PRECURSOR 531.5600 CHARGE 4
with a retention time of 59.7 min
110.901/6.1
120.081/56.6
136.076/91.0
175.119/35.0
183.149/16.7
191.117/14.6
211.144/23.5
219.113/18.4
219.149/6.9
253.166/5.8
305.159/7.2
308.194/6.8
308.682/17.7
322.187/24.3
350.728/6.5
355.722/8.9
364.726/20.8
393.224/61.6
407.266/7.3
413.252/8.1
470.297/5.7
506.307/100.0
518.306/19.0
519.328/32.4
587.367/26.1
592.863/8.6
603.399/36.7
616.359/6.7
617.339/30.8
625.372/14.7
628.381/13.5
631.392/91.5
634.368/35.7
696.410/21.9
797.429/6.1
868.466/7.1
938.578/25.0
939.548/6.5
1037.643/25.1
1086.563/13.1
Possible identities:
1. IRFTLPPLVFAAYQLAFR	0.99
Protein's organism: Homo sapiens; Observed mass: 2122.211 Da
Ion assignments: 175.12 -> y1 +R, 322.19 -> y2 +F, 393.22 -> y3 +A, 506.31 -> y4 +L, 634.37 -> y5 +Q, 797.43 -> y6 +Y, 868.47 -> y7 +A, 1086.56 -> y9 +FA, 518.31 -> b4, 631.39 -> b5 +L, 364.73 -> b6^2 +P, 413.25 -> b7^2 +P, 938.58 -> b8 +L, 1037.64 -> b9 +V, 519.33 -> b9^2, 592.86 -> b10^2 +F, 628.38 -> b11^2 +A, 305.16 -> y2-NH3, 617.34 -> y5-NH3, 253.17 -> b2-NH3, 355.72 -> b6-H2O^2, 603.40 -> a5, 183.15 -> internal-LP-CO, 191.12 -> internal-FA-CO, 211.14 -> internal-LP, 219.11 -> internal-FA, 308.19 -> internal-LPP, 407.27 -> internal-PPLV, 625.37 -> internal-PPLVFA, 120.08 -> imm F, 136.08 -> imm Y

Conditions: The sample was sourced from Homo sapiens. Digestion enzyme: trypsin. Fragment ions were generated by HCD.